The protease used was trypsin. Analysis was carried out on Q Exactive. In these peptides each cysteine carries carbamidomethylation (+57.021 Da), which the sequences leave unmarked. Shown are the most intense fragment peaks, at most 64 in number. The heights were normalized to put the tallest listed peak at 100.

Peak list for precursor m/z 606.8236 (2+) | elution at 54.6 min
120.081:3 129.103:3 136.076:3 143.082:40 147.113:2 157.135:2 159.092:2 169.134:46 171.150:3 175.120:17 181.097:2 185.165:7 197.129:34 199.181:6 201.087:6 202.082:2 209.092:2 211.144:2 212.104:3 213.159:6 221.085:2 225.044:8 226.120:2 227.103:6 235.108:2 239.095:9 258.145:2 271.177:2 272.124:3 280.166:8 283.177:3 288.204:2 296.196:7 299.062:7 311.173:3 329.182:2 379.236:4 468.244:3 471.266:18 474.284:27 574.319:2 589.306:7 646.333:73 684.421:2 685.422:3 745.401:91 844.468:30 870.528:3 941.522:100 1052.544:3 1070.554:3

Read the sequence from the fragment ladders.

Precursor at m/z 606.8236 and 2+, hence neutral mass 1211.633 Da.

For the y series, read from the C-terminus and start from water plus a proton (19.018):
y1 175.120: +156.102 = R
y2 288.204: +113.084 = L/I
y3 474.284: +186.080 = W
y4 589.306: +115.022 = D
y5 646.333: +57.027 = G
y6 745.401: +99.068 = V
y7 844.468: +99.067 = V
y8 941.522: +97.054 = P
Subtracting the last y ion from MH+: 271.12 = perhaps D + R (order unknown)

Series: b; read from: N-terminus; start: a proton (1.007):
b2 143.082: +142.075 = a mass that would fit A + A
b3 272.124: +129.042 = E
b5 468.244: +196.120 = perhaps P + V (order unknown)

These steps get as far as {142.075}EPVVGDWLR, leaving the gaps open. Leu and Ile weigh the same, so both are written L.

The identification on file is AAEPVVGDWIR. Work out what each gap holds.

The gap of 142.075 is AA, calculated 142.074.
The whole peptide comes to 1211.630 Da, against 1211.633 measured.

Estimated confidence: secure, 99%
Interpreted peaks: b(2)+ at 143.08, immonium W at 159.09, internal PV-CO at 169.13, y(1)+ at 175.12, internal PV at 197.13, internal AE at 201.09, internal EP-H2O at 209.09, internal EP at 227.10, y(2)-NH3+ at 271.18, b(3)+ at 272.12, y(2)+ at 288.20, internal PVV at 296.20, b(5)+ at 468.24, y(8)++ at 471.27, y(3)+ at 474.28, y(4)+ at 589.31, y(5)+ at 646.33, y(6)+ at 745.40, y(7)+ at 844.47, y(8)+ at 941.52